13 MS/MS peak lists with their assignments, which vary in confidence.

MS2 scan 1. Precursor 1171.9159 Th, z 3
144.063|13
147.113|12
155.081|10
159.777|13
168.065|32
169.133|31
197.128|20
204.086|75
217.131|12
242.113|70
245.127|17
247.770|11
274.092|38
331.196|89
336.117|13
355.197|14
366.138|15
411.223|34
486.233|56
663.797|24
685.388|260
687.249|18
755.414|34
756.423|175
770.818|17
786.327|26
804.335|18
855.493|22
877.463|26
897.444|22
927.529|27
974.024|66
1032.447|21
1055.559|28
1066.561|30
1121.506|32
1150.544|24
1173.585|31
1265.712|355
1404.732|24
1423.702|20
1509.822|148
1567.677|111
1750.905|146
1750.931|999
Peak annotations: y1 at 147.113; y3 at 331.196; y6 at 685.388; y7 at 756.423; y8 at 855.493; y10 at 1055.559; y12 at 1265.712; y14 at 1509.822; y14 2+ at 755.414; y17 at 1750.931; y19 2+ at 974.024; b7 at 804.335; b9 at 1032.447; b14 at 1567.677; b6-H2O at 687.249; b7-H2O at 786.327; internal-GP at 155.081; internal-VP-CO at 169.133; internal-VP at 197.128; internal-PF-CO at 217.131; internal-PGS at 242.113; internal-PF at 245.127; internal-YDG at 336.117; internal-PTK[Formyl] at 355.197; internal-PLEA at 411.223; internal-PGSPF at 486.233
Suggested sequence: EEGPYEVEVTYDGVPVPGSPFPLEAVAPTK[Formyl]PSK, probability 40%

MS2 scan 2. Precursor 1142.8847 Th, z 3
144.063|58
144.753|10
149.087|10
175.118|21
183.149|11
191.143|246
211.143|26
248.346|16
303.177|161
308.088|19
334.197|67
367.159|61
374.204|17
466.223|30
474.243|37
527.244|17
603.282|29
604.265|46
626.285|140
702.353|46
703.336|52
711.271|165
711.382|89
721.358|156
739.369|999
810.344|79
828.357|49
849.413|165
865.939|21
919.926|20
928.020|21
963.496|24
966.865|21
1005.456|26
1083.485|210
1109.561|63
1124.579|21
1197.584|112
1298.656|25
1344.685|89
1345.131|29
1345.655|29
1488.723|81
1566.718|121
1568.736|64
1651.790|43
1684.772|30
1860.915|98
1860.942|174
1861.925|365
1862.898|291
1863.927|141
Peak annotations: y1 at 175.118; y2 at 303.177; y5 at 603.282; y6 at 702.353; y7 at 849.413; y9 at 1109.561; y16 at 1860.915; b6 at 626.285; b7 at 739.369; b10 at 1083.485; b15 at 1566.718; b7-H2O at 721.358; b19-NH3 2+ at 1005.456; internal-IP-CO at 183.149; internal-IP at 211.143; internal-PLY at 374.204
Suggested sequence: HSQTTAIPSC[Carbamidomethyl]PEGTVPLYSGFSFLFVQGN[Deamidated]QR, probability 50% or HSQTTAIPSC[Carbamidomethyl]PEGTVPLYSGFSFLFVQ[Deamidated]GNQR, probability 35%

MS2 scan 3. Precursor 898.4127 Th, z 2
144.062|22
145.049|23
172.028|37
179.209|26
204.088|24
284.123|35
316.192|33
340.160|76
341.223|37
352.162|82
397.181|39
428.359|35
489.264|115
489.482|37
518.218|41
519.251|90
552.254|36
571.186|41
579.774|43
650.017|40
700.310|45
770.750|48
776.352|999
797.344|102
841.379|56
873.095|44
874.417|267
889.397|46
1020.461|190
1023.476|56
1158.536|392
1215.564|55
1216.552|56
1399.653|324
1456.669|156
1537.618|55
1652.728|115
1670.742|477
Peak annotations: y12 at 1399.653; y13 at 1456.669; b3 at 340.160; b4 at 397.181; b10 at 1158.536; b10 2+ at 579.774; b11 at 1215.564; y15-NH3 2+ at 841.379; p-H2O 2+ at 889.397
Suggested sequence: PQNGLC[Carbamidomethyl]NARFGSAM[Oxidation]EK, probability 25%

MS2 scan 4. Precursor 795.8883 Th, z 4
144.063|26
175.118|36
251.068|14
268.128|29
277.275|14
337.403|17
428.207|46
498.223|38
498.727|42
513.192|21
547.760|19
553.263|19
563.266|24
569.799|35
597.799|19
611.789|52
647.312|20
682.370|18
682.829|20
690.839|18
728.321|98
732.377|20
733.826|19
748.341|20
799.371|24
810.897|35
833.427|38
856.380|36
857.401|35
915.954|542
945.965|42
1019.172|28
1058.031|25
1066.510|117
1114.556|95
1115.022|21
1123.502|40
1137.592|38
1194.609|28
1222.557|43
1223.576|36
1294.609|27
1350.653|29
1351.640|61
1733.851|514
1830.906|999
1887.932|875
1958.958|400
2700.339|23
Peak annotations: y1 at 175.118; y11 at 1137.592; y12 at 1194.609; y18 2+ at 810.897; y19 at 1733.851; y20 at 1830.906; y20 2+ at 915.954; y21 at 1887.932; y22 at 1958.958; y24 2+ at 1058.031; y25 2+ at 1114.556; b9 at 799.371; b10 at 856.380; b13 at 1123.502; b14 at 1222.557; b14 2+ at 611.789; b15 2+ at 647.312; internal-GPP[Oxidation] at 268.128
Suggested sequence: GAP[Oxidation]GEKGEGGPP[Oxidation]GVAGPP[Oxidation]GGSGPAGPP[Oxidation]GPQGVKGER, probability 30%

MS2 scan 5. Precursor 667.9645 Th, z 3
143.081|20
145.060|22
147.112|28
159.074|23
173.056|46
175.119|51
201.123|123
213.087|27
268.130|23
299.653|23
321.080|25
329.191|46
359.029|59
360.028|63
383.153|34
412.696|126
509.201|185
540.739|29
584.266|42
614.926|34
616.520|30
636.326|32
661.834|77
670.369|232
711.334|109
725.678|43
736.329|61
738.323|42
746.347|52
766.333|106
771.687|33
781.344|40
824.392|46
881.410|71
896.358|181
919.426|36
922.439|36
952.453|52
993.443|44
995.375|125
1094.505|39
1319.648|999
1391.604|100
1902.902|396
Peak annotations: y1 at 175.119; y3 at 329.191; y6 2+ at 299.653; y7 at 711.334; y8 at 824.392; y8 2+ at 412.696; y9 at 881.410; y14 at 1391.604; y16 2+ at 781.344; a2 at 201.123
Suggested sequence: DIPDP[Oxidation]GPP[Oxidation]GDQGP[Oxidation]P[Oxidation]GPDGPR, probability 35%

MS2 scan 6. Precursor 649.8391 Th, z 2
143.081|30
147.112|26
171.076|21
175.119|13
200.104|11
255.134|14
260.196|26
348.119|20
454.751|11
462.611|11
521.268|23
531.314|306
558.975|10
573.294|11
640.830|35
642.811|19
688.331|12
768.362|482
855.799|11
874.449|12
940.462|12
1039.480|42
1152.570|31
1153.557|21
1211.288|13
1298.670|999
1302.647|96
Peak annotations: y1 at 147.112; y2 at 260.196; y5 at 531.314; b2 at 171.076; b8 at 768.362; b11 at 1039.480; b12 at 1152.570; a2 at 143.081; p-H2O 2+ at 640.830; p at 1298.670
Suggested sequence: GP[Oxidation]P[Oxidation]GVRGDP[Oxidation]GTLK, probability 40%

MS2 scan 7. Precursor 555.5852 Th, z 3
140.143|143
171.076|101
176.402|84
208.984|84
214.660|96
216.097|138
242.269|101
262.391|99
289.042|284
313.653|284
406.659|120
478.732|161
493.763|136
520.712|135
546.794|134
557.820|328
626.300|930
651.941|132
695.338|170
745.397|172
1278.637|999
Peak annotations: y6 at 626.300; y6 2+ at 313.653
Suggested sequence: GPDGPP[Oxidation]GFP[Oxidation]GQP[Oxidation]GSHGR, probability 20% or GP[Oxidation]DGPPGFP[Oxidation]GQP[Oxidation]GSHGR, probability 10% or GP[Oxidation]DGPP[Oxidation]GFPGQP[Oxidation]GSHGR, probability 5%

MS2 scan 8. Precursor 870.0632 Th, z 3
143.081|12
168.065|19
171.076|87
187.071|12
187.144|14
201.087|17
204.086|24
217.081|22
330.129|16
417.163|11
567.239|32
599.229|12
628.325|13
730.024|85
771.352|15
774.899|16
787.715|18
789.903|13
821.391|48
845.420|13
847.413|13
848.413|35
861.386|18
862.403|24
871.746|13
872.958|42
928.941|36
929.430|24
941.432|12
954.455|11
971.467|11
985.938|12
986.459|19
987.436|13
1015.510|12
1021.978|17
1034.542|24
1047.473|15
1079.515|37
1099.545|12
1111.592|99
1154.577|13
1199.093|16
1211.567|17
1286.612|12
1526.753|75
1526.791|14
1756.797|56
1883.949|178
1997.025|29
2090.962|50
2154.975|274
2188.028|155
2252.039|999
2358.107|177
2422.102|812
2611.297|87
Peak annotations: y14 at 1526.753; y15 2+ at 821.391; y16 at 1756.797; y20 at 2154.975; y21 at 2252.039; y23 at 2422.102; y23 2+ at 1211.567; b2 at 187.071; b6 at 567.239; internal-P[Oxidation]G-CO at 143.081; internal-P[Oxidation]G at 171.076; internal-DVD at 330.129
Suggested sequence: GEP[Oxidation]GPP[Oxidation]ADVDDC[Carbamidomethyl]PRIP[Oxidation]GLP[Oxidation]GAP[Oxidation]GMR, probability 15% or GEP[Oxidation]GP[Oxidation]PADVDDC[Carbamidomethyl]PRIP[Oxidation]GLP[Oxidation]GAP[Oxidation]GMR, probability 5%

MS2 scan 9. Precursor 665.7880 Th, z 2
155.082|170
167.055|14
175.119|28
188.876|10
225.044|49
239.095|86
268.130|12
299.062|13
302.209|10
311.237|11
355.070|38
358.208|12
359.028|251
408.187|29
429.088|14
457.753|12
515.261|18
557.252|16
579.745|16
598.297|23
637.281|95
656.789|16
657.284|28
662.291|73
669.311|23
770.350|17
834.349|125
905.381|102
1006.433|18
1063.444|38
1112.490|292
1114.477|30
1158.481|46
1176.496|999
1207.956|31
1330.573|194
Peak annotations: y1 at 175.119; y5 at 515.261; y6 at 662.291; y8 at 834.349; y9 at 905.381; y10 at 1006.433; y11 at 1063.444; y12 at 1176.496; y13 2+ at 637.281; b2 at 155.082; b3 at 268.130; y6-CH4SO at 598.297; y12-H2O at 1158.481; y12-H2O 2+ at 579.745; b5-H2O at 408.187; p-H2O 2+ at 656.789; p-NH3 2+ at 657.284; p at 1330.573
Suggested sequence: GPP[Oxidation]GTAGDM[Oxidation]GP[Oxidation]P[Oxidation]GR, probability 75%

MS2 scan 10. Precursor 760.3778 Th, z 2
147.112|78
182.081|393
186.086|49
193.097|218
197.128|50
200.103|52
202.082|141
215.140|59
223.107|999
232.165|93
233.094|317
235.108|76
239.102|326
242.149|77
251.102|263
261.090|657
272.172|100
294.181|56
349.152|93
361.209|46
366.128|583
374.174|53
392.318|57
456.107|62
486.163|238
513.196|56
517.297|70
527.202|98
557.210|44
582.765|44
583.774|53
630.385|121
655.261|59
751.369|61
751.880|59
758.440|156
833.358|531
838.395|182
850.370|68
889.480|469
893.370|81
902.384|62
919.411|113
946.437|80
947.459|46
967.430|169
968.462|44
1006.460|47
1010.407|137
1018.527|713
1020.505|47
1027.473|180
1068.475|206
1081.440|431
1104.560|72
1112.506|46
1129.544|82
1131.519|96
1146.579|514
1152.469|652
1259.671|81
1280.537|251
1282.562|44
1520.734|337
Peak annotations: y1 at 147.112; y4 at 517.297; y5 at 630.385; y6 at 758.440; y7 at 889.480; y8 at 1018.527; y9 at 1146.579; y10 at 1259.671; b2 at 261.090; b3 at 374.174; y9-NH3 at 1129.544; a2 at 233.094; p-H2O 2+ at 751.369
Suggested sequence: MELQEMQLK[Acetyl]EAK, probability 40% or MEIQEMQLK[Acetyl]EAK, probability 40% or MELQEMQLKEAK[Acetyl], probability 10%

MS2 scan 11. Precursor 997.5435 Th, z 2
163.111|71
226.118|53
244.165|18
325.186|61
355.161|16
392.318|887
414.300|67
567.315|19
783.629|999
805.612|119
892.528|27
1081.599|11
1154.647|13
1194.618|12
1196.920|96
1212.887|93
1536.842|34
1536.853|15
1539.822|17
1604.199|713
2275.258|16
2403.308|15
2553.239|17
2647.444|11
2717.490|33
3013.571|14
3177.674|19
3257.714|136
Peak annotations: y7 at 892.528; y9 at 1154.647; y13 at 1536.842; b3-H2O at 226.118
Suggested sequence: VSGLTPGVEYVYTIQVLR, probability 60%

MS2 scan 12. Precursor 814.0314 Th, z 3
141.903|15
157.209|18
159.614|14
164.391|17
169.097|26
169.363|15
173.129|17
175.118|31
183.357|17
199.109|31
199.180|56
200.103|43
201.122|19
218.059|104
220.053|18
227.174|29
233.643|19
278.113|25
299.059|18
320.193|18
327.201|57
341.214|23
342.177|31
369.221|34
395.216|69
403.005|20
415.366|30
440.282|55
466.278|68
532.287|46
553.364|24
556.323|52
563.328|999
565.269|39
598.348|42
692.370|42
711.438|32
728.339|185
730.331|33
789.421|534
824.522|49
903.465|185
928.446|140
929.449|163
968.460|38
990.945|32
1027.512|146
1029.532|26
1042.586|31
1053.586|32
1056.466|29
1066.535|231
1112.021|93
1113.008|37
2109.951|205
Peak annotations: y1 at 175.118; y4 at 565.269; y5 at 728.339; y7 at 928.446; y8 at 1027.512; y16 2+ at 990.945; y17 at 2109.951; y18 2+ at 1112.021; b2 at 218.059; y7 13C at 929.449
Suggested sequence: GC[Carbamidomethyl]IEMDTLNEEVVSLYNFER + a sodium ion in place of a proton (+21.982 Da) (site open), probability 40%

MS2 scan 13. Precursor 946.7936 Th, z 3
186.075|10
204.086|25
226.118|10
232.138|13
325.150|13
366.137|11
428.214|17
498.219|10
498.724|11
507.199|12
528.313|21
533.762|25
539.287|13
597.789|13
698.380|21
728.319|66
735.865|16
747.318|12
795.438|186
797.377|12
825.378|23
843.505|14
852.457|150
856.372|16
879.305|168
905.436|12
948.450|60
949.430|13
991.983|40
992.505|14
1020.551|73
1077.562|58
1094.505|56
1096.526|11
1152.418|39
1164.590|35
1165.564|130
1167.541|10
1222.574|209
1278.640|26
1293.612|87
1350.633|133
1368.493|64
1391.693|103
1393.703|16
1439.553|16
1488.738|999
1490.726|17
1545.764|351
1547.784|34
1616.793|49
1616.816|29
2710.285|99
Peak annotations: y5 at 528.313; y7 at 698.380; y8 at 795.438; y9 at 852.457; y11 at 1020.551; y12 at 1077.562; y12 2+ at 539.287; y13 at 1164.590; y15 at 1278.640; y16 at 1391.693; y17 at 1488.738; y18 at 1545.764; y19 at 1616.793; y23 2+ at 991.983; y31 at 2710.285; b10 at 856.372; b14 at 1222.574; b15 at 1293.612; b16 at 1350.633; y17-H2O 2+ at 735.865; b23-H2O 2+ at 949.430; internal-PQ at 226.118; internal-GGPP[Oxidation] at 325.150; internal-P[Oxidation]GEK at 428.214
Suggested sequence: GAP[Oxidation]GEKGEGGPP[Oxidation]GVAGPP[Oxidation]GGSGPAGPP[Oxidation]GPQGVK, probability 35%

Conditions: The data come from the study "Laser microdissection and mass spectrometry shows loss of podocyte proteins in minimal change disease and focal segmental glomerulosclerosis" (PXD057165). Organism: Homo sapiens. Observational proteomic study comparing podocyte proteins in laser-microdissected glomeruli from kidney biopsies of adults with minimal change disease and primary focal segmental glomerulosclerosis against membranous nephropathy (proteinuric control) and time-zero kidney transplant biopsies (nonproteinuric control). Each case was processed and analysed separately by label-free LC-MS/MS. FFPE kidney sections on PEN slides, deparaffinized; glomeruli laser-microdissected; proteins extracted by heating at 98°C in Tris/zwittergent, reduced with TCEP, alkylated with iodoacetamide, digested with trypsin/LysC; label-free LC-MS/MS on Q Exactive. The proteins underwent trypsin digestion. Mass spectrometer: Q Exactive.